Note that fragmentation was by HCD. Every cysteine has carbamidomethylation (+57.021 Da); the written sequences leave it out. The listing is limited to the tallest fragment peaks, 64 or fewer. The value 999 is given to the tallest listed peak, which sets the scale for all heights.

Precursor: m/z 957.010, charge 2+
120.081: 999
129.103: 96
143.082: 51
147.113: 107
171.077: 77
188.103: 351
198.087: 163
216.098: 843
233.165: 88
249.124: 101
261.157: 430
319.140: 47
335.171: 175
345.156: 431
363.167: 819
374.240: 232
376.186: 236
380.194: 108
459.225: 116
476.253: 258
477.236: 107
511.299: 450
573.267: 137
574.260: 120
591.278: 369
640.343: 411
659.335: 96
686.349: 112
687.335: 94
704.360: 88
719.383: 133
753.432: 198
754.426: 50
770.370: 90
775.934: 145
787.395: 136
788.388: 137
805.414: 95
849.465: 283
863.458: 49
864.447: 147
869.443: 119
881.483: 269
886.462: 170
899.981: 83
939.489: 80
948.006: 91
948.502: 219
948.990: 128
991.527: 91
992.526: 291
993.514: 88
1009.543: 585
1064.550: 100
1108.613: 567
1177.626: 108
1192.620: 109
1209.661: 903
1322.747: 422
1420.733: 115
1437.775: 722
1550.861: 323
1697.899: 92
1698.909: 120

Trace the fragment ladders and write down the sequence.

The precursor ion at m/z 957.010 carries charge 2+, so its neutral mass is 1912.005 Da.

y-ion series, C-terminus onward, starting at 19.018 (water plus a proton):
y1 147.113: +128.095 = K
y2 261.157: +114.044 = N
y3 374.240: +113.083 = L/I
y4 511.299: +137.059 = H
y5 640.343: +129.044 = E
y6 753.432: +113.089 = L/I
y7 881.483: +128.051 = Q
y8 1009.543: +128.060 = Q
y9 1108.613: +99.070 = V
y10 1209.661: +101.048 = T
y11 1322.747: +113.086 = L/I
y12 1437.775: +115.028 = D
y13 1550.861: +113.086 = L/I
The gap from the last y ion to the whole peptide (MH+) is 362.15, which corresponds to residues not identified by this step

b fragments, read from the N-terminus, starting with one proton (1.007):
b2 216.098: +215.091 = possibly N + T, or Q + S (order not shown)
b3 363.167: +147.069 = F
b4 476.253: +113.086 = L/I
b5 591.278: +115.025 = D
b6 704.360: +113.082 = L/I
b7 805.414: +101.054 = T

So far the sequence reads [215.091]FLDLTVQQLEHLNK, with masses in place of the unread parts. L = Leu or Ile.

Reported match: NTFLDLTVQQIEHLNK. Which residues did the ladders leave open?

NT weighs 215.091, for the gap of 215.091.
Its calculated mass is 1912.005 Da, and the precursor gives 1912.005.

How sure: 99%
What each peak is: imm(F) = 120.081; y1-18 = 129.103; y1 = 147.113; a2 = 188.103; b2-18 = 198.087; b2 = 216.098; TF internal = 249.124; y2 = 261.157; a3 = 335.171; b3-18 = 345.156; b3 = 363.167; y3 = 374.240; FLD internal = 376.186; IEH internal = 380.194; b4-17 = 459.225; b4 = 476.253; TFLD internal = 477.236; y4 = 511.299; b5-18 = 573.267; b5-17 = 574.260; b5 = 591.278; y5 = 640.343; b6-18 = 686.349; b6-17 = 687.335; b6 = 704.360; y12^2+ = 719.383; y6 = 753.432; y13^2+ = 775.934; b7-18 = 787.395; b7-17 = 788.388; b7 = 805.414; y14^2+ = 849.465; y7 = 881.483; b8-18 = 886.462; y15^2+ = 899.981; parent-18^2+ = 948.006; parent-17^2+ = 948.502; y8-18 = 991.527; y8-17 = 992.526; y8 = 1009.543; y9 = 1108.613; y10-17 = 1192.620; y10 = 1209.661; y11 = 1322.747; y12-17 = 1420.733; y12 = 1437.775; y13 = 1550.861